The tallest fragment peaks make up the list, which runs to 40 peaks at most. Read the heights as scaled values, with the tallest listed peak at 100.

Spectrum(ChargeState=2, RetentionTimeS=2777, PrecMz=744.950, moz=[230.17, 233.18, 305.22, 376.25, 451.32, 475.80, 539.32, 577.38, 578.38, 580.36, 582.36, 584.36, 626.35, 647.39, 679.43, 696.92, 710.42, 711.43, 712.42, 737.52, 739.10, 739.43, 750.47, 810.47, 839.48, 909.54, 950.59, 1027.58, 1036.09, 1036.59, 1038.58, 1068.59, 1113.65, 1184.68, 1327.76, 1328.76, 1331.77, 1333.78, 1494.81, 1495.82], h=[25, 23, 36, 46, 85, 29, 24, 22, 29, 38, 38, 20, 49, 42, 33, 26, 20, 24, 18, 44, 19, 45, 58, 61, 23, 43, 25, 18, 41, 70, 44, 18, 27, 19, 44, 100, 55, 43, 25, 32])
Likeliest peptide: [TMTpro]-AYSIAVEK[TMTpro]
How sure: 99%
Mods: a TMTpro tag on the N-terminus and a TMTpro tag on K8
Chemical formula: C56[13C]14H115N11[15N]4O19
Theoretical neutral mass: 1487.8845 Da
Intensity explained: 41%
Bonds covered: 7 of 7
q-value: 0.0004
Protein: NADH dehydrogenase [ubiquinone] iron-sulfur protein 2, mitochondrial (Ndufs2, Q91WD5)
Protein's organism: Mus musculus
Precursor neutral mass: 1487.885 Da
Cleavage: one end was not made by the enzyme
Labelled peaks: y1 at 451.32 | b5 at 810.47 | y4 at 750.47 | b3 at 626.35 | b1 at 376.25 | b4 at 739.43 | b7 at 1038.58 | b6 at 909.54 | y2 at 580.36 | tag ion at 305.22 | y3 at 679.43 | y7 at 1113.65 | y6 at 950.59 | b2 at 539.32

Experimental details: Species of origin: Mus musculus. Proximity biotinylation with an Arl13b-TurboID knock-in mouse was used to map the proteome of primary cilia in brain and compare it with kidney cilia. Streptavidin-enriched biotinylated proteins from TurboID and control tissues were quantified by multiplexed TMTpro proteomics after high-pH fractionation. Streptavidin bead enrichment of biotinylated proteins, on-bead trypsin digestion, TMTpro labelling, pooling, high-pH reversed-phase fractionation (6 or 12 fractions); nanoLC on Accucore C18 with FAIMS on Orbitrap Exploris 480 or Ascend, HCD MS2. Conditions of this sample: extract: streptavidin-enriched biotinylated proteins; fraction: fraction 7. Digestion protease: trypsin. The experiment used HCD for fragmentation.